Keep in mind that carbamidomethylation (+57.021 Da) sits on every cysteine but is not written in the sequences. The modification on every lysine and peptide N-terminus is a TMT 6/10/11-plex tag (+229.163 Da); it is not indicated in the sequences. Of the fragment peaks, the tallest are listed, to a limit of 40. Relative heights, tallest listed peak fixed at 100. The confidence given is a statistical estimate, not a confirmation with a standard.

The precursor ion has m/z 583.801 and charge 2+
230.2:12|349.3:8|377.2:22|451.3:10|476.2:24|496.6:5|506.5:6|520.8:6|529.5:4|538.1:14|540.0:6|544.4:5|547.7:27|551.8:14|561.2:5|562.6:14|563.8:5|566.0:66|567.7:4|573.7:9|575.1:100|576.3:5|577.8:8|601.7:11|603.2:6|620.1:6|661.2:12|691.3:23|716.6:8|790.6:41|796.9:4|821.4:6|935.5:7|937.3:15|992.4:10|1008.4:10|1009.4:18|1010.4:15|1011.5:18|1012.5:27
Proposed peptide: FVANCNGR
How sure: 0.99
Alternatives: n/a
Modified residues: only the fixed ones
Molecular formula: C46[13C]4H80N15[15N]O14S
Monoisotopic mass: 1165.5865 Da
Neutral mass: 1165.587 Da
Order taken from the database: none
Ions assigned:
| m/z | ion |
|---|---|
| 620.1 | y5 |
| 691.3 | y6 |
| 790.6 | y7 |
| 377.2 | b1 |
| 476.2 | b2 |
| 661.2 | b4 |
| 821.4 | b5 |
| 935.5 | b6 |
| 992.4 | b7 |
| 603.2 | y5-NH3 |
| 349.3 | a1 |
| 575.1 | precursor-H2O++ |

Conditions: Taxon: Saccharomyces cerevisiae. Sample conditions: run type: fraction series; method: TMT 2-plex, multinotch SPS-MS3, Orbitrap Fusion; fraction: fraction 20. The fragment scans are low resolution (about ±0.5 m/z).